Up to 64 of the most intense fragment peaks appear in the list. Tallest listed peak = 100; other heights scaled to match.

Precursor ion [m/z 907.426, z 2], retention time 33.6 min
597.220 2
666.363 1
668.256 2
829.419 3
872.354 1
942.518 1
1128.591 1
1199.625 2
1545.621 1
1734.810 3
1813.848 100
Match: [-17.0265]-QSDEATAWLYEAYKR
Match probability: 0.90
Other candidates: none found
Mods: cyclisation to pyroglutamate on the N-terminus
Molecular formula: C82H116N20O27
Intensity explained: 96%
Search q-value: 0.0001
Order taken from the database: Q1-T6, E11-R15
Marked peaks: [(597.220, "b6-H2O"), (666.363, "y5"), (668.256, "b7-H2O"), (829.419, "y6"), (872.354, "b8"), (942.518, "y7"), (1128.591, "y8"), (1199.625, "y9"), (1813.848, "precursor")]

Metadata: Species of origin: Phytophthora nicotianae. The study asks which membrane proteins of Phytophthora parasitica zoospores could mediate environmental sensing, and whether they are polarized between flagella and cell body. Flagella and cell bodies were separated by vortexing, enriched for membrane proteins, gel-fractionated into bands and analysed by label-free LC-MS/MS in four biological replicates per fraction. Conditions of this sample: material: zoospore flagella membrane fraction; time: zoospore stage; medium: V8 liquid medium, then 2% water agar for 7 days, zoospores released in water; extract: membrane-enriched (Mem-PER), SDS-PAGE gel band in-gel tryptic digest. The protease used was trypsin. The mass spectrometer was timsTOF Pro.